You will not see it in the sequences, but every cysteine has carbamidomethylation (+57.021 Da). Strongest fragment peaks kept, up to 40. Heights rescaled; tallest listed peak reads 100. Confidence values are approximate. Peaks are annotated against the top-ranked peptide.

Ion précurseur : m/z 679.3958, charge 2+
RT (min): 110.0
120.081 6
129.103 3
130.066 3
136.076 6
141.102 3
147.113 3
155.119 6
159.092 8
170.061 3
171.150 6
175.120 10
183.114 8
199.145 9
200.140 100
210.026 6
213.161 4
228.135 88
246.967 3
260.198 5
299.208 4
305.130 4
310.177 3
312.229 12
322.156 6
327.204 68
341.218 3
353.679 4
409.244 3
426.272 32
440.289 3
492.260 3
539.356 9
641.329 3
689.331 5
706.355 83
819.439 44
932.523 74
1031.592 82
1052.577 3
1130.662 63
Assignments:
175.12,y1
706.36,y6
353.68,y6²⁺
819.44,y7
932.52,y8
1031.59,y9
1130.66,y10
228.14,b2
327.20,b3
426.27,b4
539.36,b5
689.33,y6-NH3
310.18,b3-NH3
409.24,b4-NH3
200.14,a2
299.21,a3
171.15,int(VV-CO)
199.15,int(VV)
213.16,int(IV)
312.23,int(IVV)
120.08,F immonium
Shortlist:
* NIVVIIPSFAER (prob. 0.99)
PTMs: none | Theoretical neutral mass: 1356.7765 Da | Share of listed intensity explained: 90% | Backbone bonds with an ion: 6 of 11 | Measured neutral mass: 1356.777 Da

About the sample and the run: Digested with trypsin. Instrument of acquisition: Q Exactive.